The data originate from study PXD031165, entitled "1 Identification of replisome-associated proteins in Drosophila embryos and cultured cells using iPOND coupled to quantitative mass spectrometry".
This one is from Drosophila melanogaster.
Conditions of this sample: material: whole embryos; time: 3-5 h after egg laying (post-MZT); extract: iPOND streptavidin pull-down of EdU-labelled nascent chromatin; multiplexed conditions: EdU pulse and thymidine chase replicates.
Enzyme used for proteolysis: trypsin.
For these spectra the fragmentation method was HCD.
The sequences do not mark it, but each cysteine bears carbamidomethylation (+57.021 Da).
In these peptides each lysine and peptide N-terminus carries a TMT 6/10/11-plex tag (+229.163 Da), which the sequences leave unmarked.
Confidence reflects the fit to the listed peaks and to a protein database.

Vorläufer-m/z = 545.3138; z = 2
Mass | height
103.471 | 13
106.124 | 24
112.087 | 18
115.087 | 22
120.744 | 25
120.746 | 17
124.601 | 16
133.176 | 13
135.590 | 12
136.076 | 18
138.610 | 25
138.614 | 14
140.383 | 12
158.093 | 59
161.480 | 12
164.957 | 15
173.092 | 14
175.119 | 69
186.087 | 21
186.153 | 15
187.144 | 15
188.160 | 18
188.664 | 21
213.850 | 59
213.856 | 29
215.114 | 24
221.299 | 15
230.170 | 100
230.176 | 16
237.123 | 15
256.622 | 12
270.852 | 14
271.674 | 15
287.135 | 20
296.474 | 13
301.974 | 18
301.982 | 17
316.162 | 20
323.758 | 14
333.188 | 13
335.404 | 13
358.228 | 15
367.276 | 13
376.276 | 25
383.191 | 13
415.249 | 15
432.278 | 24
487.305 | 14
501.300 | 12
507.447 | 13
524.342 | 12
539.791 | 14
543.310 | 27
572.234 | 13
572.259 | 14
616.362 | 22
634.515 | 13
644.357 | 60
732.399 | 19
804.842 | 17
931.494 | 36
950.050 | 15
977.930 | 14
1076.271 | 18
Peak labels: 175.119 is y1 +R, 333.188 is y3 +TG, 732.399 is y7, 358.228 is b1 +Q, 415.249 is b2 +G, 543.310 is b3 +Q, 644.357 is b4 +T, 158.093 is y1-NH3, 215.114 is y2-NH3, 316.162 is y3-NH3, 616.362 is a4, 287.135 is internal GQT, 112.087 is imm(R-NH3), 230.170 is tag ion
Possible peptides:
* QGQTLTGR (confidence 0.98)
Molecular formula: C42[13C]4H81N14[15N]O15; Monoisotopic mass: 1088.6141 Da; Precursor error: -1.0 ppm; Explained intensity: 36%; Bonds covered: 6 of 7; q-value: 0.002; Taxon: Drosophila melanogaster; Order not shown by the fragments: T6-G7